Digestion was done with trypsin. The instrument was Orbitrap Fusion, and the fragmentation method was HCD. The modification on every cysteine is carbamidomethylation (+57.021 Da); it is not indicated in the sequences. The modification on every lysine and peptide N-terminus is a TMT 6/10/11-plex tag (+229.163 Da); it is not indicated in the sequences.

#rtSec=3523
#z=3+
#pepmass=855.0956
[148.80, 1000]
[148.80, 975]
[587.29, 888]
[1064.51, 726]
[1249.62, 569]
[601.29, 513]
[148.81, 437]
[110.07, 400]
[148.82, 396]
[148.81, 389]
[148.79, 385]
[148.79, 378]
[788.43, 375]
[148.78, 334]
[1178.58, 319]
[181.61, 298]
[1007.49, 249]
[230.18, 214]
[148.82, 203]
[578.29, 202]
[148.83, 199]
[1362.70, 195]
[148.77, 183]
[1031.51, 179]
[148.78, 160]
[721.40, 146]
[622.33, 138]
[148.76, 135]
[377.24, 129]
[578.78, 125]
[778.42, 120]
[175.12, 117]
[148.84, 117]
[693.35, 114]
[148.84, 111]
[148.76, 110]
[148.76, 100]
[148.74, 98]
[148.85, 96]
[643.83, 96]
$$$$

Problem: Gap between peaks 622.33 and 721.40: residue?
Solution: The observed gap, 99.07, agrees with the residue mass of valine (V), 99.07.

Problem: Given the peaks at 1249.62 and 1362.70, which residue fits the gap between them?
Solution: The gap is 113.08, which matches leucine or isoleucine (L/I), residue mass 113.08.

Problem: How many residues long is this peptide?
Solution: The peptide has 23 residues.

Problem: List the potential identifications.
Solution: FMGGVGNDGHIAFNEPASSLASR
Chance of being right: 0.99

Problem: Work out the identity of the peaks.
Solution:
175.12 y1
788.43 y8
1031.51 y10
1178.58 y11
1249.62 y12
1362.70 y13
377.24 b1
622.33 b4
721.40 b5
778.42 b6
1007.49 b8
1064.51 b9
601.29 b10++
693.35 b12++
110.07 imm(H)